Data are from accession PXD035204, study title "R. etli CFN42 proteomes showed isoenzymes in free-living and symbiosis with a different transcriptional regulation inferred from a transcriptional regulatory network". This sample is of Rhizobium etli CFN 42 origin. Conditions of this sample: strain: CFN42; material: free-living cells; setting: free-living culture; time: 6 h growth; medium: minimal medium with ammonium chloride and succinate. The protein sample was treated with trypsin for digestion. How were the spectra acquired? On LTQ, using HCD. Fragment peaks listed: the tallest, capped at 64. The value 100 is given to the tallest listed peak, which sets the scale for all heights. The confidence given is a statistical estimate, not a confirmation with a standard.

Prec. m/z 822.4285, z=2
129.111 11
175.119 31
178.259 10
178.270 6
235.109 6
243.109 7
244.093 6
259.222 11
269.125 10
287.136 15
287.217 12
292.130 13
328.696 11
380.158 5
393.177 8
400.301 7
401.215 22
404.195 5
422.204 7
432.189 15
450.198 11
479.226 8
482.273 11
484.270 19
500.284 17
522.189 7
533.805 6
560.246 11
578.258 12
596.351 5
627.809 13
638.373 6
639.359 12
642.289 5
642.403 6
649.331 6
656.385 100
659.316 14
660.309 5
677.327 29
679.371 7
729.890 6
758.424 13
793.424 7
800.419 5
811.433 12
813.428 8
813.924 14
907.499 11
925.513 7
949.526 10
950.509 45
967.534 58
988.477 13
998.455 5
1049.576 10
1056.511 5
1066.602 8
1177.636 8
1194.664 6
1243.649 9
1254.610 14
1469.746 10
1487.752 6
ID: GGATYQVPVDVRPER
Confidence: secure, 99%
Lower-ranked matches: none found
PTMs: none; Chemical formula: C71H114N22O23; Backbone bonds with an ion: 8 of 14; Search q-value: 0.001; Source protein: Small ribosomal subunit protein uS7 (rpsG, Q2K9M0); Residues: 81-95; Protein's organism: Rhizobium etli
Peak labels: y5 (656.39); y8 (967.53); y8-NH3 (950.51); y1 (175.12); b7 (677.33); y3 (401.22); y8++ (484.27); b4 (287.14); b5-H2O (432.19); prec-NH3++ (813.92); b7-H2O (659.32); b10 (988.48); int. YQ (292.13); y5-NH3 (639.36); b6 (578.26); int. VRPE (482.27); b5 (450.20); b6-H2O (560.25); b4-H2O (269.13); b14 (1469.75); y9-NH3 (1049.58); y8-H2O (949.53); b12 (1243.65); prec-H2O++ (813.43); int. TYQ (393.18); y9 (1066.60); y10-NH3 (1177.64); y11++ (679.37); a5 (422.20); a7 (649.33); y10 (1194.66); y12++ (729.89); y9++ (533.81); y5-H2O (638.37)